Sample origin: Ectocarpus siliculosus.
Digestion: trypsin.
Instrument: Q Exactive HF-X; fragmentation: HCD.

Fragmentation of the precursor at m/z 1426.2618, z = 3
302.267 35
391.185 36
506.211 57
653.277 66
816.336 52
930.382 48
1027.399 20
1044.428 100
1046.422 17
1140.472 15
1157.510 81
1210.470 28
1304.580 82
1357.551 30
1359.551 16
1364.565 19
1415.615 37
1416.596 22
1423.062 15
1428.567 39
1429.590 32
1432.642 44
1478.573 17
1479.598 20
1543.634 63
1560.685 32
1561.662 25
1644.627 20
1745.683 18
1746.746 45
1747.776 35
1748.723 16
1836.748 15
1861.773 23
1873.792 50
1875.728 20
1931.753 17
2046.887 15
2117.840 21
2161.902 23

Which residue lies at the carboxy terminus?
Residue: glutamate (E).

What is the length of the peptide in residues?
Number of residues: 40.

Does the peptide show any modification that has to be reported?
Yes, report oxidation on M3.

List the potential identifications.
  GGM(ox)DSAAFGREDFADTTQGGEGGGGADWQQFLNNYFDDKE, probability 99%

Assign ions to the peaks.
ion	m/z
y8	1044.428
y10	1304.580
y9	1157.510
y5	653.277
b15	1543.634
y4	506.211
y6	816.336
b18	1873.792
y7	930.382
y13	1746.746
y11	1432.642
b14	1428.567
y11-17	1415.615
y3	391.185
y12	1560.685
b13	1357.551
b12	1210.470
y14	1861.773
y26-17(2+)	1416.596
y8-17	1027.399
b16	1644.627
b17	1745.683
b30-17(2+)	1478.573
b29(2+)	1423.062
y9-17	1140.472
y17	2046.887